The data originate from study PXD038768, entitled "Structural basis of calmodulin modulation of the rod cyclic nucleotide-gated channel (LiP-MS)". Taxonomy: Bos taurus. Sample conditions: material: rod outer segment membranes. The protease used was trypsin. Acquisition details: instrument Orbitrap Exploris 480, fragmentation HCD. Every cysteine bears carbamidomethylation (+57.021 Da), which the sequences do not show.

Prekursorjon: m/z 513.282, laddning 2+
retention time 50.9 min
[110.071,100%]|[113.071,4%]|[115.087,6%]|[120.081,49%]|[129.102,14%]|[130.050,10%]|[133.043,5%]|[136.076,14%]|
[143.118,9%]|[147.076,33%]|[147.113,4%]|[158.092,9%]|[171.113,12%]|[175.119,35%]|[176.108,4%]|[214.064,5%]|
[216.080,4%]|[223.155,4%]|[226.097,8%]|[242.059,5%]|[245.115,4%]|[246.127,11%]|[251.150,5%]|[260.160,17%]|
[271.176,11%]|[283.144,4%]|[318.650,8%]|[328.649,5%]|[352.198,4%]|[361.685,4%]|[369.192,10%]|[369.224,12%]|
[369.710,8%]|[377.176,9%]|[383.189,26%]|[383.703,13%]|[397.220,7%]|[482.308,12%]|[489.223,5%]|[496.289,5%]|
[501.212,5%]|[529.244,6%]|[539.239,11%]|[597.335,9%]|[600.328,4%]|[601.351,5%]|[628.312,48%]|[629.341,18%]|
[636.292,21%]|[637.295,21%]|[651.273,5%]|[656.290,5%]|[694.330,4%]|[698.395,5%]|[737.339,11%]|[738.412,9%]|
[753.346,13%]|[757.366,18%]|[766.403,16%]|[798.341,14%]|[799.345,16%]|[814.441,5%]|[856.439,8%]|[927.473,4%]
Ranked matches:
1. MREIVHLQ	weak
2. MREIVHIQ	weak
Observed mass: 1024.549 Da
Peaks accounted for, taking the likeliest candidate:
Imm-H	110.07
y1	147.08
b5	629.34
y2	260.16
b6	766.40
b6++	383.70
y1-NH3	130.05
y6	738.41
y6++	369.71
y3	397.22
y4	496.29
a5	601.35